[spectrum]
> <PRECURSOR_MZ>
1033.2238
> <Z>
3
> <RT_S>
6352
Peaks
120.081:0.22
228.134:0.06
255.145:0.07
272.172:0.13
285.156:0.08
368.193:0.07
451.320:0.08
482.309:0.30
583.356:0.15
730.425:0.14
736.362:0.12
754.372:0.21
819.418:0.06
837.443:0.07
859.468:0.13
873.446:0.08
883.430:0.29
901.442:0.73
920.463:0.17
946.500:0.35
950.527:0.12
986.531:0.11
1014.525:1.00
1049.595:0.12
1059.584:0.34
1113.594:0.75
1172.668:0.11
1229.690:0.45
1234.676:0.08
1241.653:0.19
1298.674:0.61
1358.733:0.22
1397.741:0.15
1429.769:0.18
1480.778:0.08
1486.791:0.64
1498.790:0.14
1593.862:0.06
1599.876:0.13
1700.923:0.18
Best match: [TMTpro]-GM[Oxidation]GSTFIVQGVTLGAEGIISEFTPLPR
P(correct): 0.99
Competing matches: n/a
Modifications: a TMTpro tag on the N-terminus and oxidation on M2 | Formula: C133[13C]7H226N32[15N]2O42S | Theoretical neutral mass: 3096.6490 Da | Error: +0.2 ppm | Precursor neutral mass: 3096.650 Da | Residues whose order the peaks leave open: G1-T5, P24-L25, P26-R27
Ion assignments:
y2 272.172
y4 482.309
y5 583.356
y6 730.425
y7 859.468
y8 946.500
y9 1059.584
y10 1172.668
y11 1229.690
y12 1358.733
y13 1429.769
y14 1486.791
y15 1599.876
y16 1700.923
b5 754.372
b6 901.442
b7 1014.525
b8 1113.594
b9 1241.653
b10 1298.674
b11 1397.741
b12 1498.790
y2-NH3 255.145
b5-H2O 736.362
b6-CH4SO 837.443
b6-H2O 883.430
b7-CH4SO 950.527
b8-CH4SO 1049.595
b10-CH4SO 1234.676
b12-H2O 1480.778
b13-H2O 1593.862
a6 873.446
a7 986.531
internal-VQ 228.134
internal-VQG 285.156
imm F 120.081

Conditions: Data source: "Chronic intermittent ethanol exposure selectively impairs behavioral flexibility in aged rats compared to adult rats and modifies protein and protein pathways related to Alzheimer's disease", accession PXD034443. Organism of origin: Rattus norvegicus. The sample: material: hippocampus; time: aged (70 weeks old at start); tmt mix: ethanol gavage and water gavage rats; fraction: 9. Protease: trypsin. MS used: Q Exactive HF.